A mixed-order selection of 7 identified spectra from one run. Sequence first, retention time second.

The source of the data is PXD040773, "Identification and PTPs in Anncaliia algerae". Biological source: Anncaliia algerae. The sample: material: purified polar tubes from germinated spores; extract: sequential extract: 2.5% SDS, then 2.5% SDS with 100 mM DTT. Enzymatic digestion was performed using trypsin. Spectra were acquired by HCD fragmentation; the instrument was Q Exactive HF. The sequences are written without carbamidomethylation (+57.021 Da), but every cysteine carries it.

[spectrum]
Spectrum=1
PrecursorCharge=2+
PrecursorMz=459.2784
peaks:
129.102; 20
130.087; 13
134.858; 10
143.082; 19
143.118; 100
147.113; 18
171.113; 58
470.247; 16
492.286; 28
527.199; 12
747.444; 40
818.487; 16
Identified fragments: y1 = 147.113, y4 = 492.286, y7 = 747.444, y8 = 818.487, b2 = 171.113, y1-H2O = 129.102, y1-NH3 = 130.087, a2 = 143.118, internal AA = 143.082
Interpretation: VAAAITMIK, probability 99%
Retention time: 19.4 min

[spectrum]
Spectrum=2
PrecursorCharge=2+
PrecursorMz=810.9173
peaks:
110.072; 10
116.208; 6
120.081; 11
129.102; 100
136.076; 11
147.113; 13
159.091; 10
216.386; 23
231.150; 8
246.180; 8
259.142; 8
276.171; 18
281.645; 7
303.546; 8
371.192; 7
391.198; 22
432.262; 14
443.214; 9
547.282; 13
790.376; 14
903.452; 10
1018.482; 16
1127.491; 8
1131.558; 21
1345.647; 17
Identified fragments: y1 = 147.113, y2 = 246.180, y3 = 432.262, y4 = 547.282, y6 = 790.376, y7 = 903.452, y8 = 1018.482, y9 = 1131.558, y11 = 1345.647, b2 = 276.171, b3 = 391.198, y1-H2O = 129.102, b2-NH3 = 259.142, internal DVLD = 443.214, immonium F = 120.081, immonium W = 159.091
Interpretation: FKDVLDINEDWVK, probability 99%
Retention time: 32.4 min

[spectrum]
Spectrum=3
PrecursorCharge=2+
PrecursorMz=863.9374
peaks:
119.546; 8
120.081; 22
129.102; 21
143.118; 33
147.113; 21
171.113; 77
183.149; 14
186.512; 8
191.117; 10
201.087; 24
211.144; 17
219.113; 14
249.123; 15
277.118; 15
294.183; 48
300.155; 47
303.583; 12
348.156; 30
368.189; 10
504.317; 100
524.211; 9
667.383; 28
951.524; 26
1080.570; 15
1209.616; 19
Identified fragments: y1 = 147.113, y2 = 294.183, y4 = 504.317, y5 = 667.383, y8 = 951.524, y9 = 1080.570, y10 = 1209.616, b2 = 171.113, b3 = 300.155, y1-H2O = 129.102, a2 = 143.118, internal PI-CO = 183.149, internal FA-CO = 191.117, internal AE = 201.087, internal PI = 211.144, internal FA = 219.113, internal EF-CO = 249.123, internal EF = 277.118, internal AEF = 348.156, immonium F = 120.081
Interpretation: VAEFAEEGVQYPIFK, probability 99%
Retention time: 32.8 min

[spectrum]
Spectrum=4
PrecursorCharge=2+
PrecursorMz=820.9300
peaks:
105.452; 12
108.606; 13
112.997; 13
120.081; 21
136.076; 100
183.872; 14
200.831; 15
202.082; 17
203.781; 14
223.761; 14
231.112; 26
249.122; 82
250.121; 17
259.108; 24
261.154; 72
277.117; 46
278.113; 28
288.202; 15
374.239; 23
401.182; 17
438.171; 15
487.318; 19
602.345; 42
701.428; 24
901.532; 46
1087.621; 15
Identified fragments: y2 = 261.154, y3 = 374.239, y4 = 487.318, y5 = 602.345, y6 = 701.428, y8 = 901.532, y10 = 1087.621, b2 = 277.117, b2-H2O = 259.108, a2 = 249.122, internal NS = 202.082, internal YN = 278.113, immonium F = 120.081, immonium Y = 136.076
Interpretation: EFYNSVSLVDLINK, probability 99%
Retention time: 39.8 min

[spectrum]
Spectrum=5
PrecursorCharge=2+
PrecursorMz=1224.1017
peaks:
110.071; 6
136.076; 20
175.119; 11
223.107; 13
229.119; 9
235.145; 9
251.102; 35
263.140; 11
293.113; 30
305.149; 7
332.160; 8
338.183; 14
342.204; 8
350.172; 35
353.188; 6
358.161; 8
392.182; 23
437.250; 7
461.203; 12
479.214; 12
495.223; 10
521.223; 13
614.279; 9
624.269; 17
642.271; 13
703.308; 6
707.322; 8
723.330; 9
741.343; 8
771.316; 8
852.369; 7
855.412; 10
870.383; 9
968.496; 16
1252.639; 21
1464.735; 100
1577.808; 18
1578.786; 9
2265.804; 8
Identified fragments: y1 = 175.119, y2 = 338.183, y3 = 437.250, y7 = 855.412, y8 = 968.496, y11 = 1252.639, y13 = 1464.735, y14 = 1577.808, b2 = 251.102, b3 = 350.172, b5 = 642.271, b6 = 741.343, b7 = 870.383, b3-H2O = 332.160, b4-H2O = 495.223, b5-H2O = 624.269, b6-H2O = 723.330, b7-H2O = 852.369, a2 = 223.107, a5 = 614.279, internal EV = 229.119, internal YV-CO = 235.145, internal YV = 263.140, internal YE = 293.113, internal VEL = 342.204, internal EVE = 358.161, internal VYE = 392.182, internal YEVE = 521.223, immonium Y = 136.076
Interpretation: SYVYEVELPDGNILSTTEVYR, probability 99%
Retention time: 39.6 min

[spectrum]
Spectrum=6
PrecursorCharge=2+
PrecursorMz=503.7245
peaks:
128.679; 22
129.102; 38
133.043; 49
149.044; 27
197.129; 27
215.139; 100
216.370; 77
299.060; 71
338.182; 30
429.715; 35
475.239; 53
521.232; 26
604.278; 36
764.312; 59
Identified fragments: y2 = 338.182, y3 = 475.239, y4 = 604.278, y5 = 764.312, a2 = 215.139, immonium C(cam) = 133.043
Interpretation: EICEHYR, probability 99%
Retention time: 8.1 min

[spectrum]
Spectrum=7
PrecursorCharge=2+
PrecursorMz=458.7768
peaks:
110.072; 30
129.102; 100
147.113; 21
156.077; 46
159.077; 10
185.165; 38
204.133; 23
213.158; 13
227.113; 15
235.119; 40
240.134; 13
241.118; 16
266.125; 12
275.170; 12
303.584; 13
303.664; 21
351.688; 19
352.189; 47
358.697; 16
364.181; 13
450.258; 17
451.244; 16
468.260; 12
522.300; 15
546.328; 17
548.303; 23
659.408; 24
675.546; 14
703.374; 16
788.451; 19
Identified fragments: y1 = 147.113, y2 = 204.133, y3 = 275.170, y6 = 546.328, y7 = 659.408, y8 = 788.451, y1-H2O = 129.102, b2-H2O = 240.134, b2-NH3 = 241.118, parent-NH3(2+) = 450.258
Interpretation: KELASLAGK, probability 99%
Retention time: 9.9 min